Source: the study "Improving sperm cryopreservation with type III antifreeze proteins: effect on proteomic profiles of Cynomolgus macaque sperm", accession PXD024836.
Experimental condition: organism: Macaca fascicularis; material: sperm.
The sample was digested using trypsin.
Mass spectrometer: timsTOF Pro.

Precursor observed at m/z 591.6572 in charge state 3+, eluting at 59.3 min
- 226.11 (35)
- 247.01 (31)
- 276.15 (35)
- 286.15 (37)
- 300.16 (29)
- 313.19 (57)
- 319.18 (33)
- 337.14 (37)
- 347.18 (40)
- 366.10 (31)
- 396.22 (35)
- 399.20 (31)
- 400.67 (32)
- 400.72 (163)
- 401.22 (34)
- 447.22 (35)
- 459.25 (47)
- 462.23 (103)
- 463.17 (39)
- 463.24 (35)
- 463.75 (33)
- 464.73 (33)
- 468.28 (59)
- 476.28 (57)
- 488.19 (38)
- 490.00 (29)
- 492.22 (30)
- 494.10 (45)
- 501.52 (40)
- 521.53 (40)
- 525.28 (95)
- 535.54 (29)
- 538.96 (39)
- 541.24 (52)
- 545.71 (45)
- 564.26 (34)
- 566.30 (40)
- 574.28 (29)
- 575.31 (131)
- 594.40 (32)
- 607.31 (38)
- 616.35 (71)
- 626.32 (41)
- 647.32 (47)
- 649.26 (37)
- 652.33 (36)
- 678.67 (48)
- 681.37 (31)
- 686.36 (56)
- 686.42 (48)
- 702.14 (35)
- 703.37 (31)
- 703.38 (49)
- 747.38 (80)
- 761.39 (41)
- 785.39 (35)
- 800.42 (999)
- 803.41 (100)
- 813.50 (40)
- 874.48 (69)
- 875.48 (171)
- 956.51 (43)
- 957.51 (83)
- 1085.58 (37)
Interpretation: VKPTIFMGVPQIWEK
How sure: confident, 99%
Modifications: none; Molecular formula: C85H133N19O20S; Calculated mass: 1771.9695 Da; Precursor error: -11.1 ppm; Intensity explained: 44%; Stretches of unproven order: V1-F6, W13-K15
Peak annotations:
y6++	400.72
internal PTIF	459.25
y3+	462.23
internal PQIW	525.28
y4+	575.31
internal PTIFMG	647.32
b6+	686.42
y5+	703.38
y6+	800.42
b8+	874.48
y8+	956.51